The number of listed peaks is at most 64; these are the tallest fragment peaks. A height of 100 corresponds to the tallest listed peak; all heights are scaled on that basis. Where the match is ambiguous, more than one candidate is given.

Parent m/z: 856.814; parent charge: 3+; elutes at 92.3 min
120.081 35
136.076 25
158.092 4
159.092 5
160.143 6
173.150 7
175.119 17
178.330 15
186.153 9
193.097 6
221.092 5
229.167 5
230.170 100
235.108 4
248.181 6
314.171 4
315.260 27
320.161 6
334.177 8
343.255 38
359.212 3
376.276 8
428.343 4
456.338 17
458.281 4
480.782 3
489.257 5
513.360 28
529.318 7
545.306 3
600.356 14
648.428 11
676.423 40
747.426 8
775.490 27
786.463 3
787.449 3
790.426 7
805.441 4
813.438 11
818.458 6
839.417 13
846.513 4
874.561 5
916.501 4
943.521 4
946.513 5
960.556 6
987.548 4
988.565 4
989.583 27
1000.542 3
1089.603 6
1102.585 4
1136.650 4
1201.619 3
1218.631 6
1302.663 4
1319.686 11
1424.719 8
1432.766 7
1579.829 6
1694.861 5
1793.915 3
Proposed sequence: [+229.1629]-IIGYVVDFLTEENK[+229.1629]WQR (99%)
Modifications: a TMT 6/10/11-plex tag on the N-terminus and a TMT 6/10/11-plex tag on K14 | Chemical formula: C114[13C]8H188N26[15N]2O32 | Cleavages seen: 15 of 16 | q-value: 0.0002 | Protein: Titin (TTN, Q8WZ42) | Protein's organism: Homo sapiens | Observed mass: 2567.420 Da | Residues whose order the peaks leave open: W15-Q16
Matched peaks:
120.081 35 immonium F
136.076 25 immonium Y
158.092 4 y1-NH3
159.092 5 immonium W
160.143 6 none
173.150 7 none
175.119 17 y1
178.330 15 none
186.153 9 none
193.097 6 internal-GY-CO
221.092 5 internal-GY
229.167 5 none
230.170 100 tag ion
235.108 4 none
248.181 6 none
314.171 4 internal-VVD
315.260 27 a1
320.161 6 internal-GYV
334.177 8 internal-IGY
343.255 38 b1
359.212 3 none
376.276 8 none
428.343 4 a2
456.338 17 b2
458.281 4 none
480.782 3 y5++
489.257 5 y3
513.360 28 b3
529.318 7 none
545.306 3 y6++
600.356 14 none
648.428 11 a4
676.423 40 b4
747.426 8 none
775.490 27 b5
786.463 3 none
787.449 3 none
790.426 7 y10++
805.441 4 none
813.438 11 none
818.458 6 none
839.417 13 y11-NH3++
846.513 4 y4
874.561 5 b6
916.501 4 none
943.521 4 y5-NH3
946.513 5 none
960.556 6 y5
987.548 4 none
988.565 4 none
989.583 27 b7
1000.542 3 none
1089.603 6 y6
1102.585 4 none
1136.650 4 b8
1201.619 3 y7-NH3
1218.631 6 y7
1302.663 4 y8-NH3
1319.686 11 y8
1424.719 8 none
1432.766 7 y9
1579.829 6 y10
1694.861 5 y11
1793.915 3 y12
Further peaks fit a co-eluting peptide: [+229.1629]-EVAAFAQFGSDLDAATQQLLSR [z=3] - 458.281 = b2 | 529.318 = b3 | 600.356 = b4 | 747.426 = b5 | 818.458 = b6 | 946.513 = b7 | 1102.585 = y10

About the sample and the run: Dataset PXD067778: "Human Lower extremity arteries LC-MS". Species of origin: Homo sapiens. Protease: trypsin. Spectra were acquired by HCD fragmentation; the instrument was TripleTOF 5600.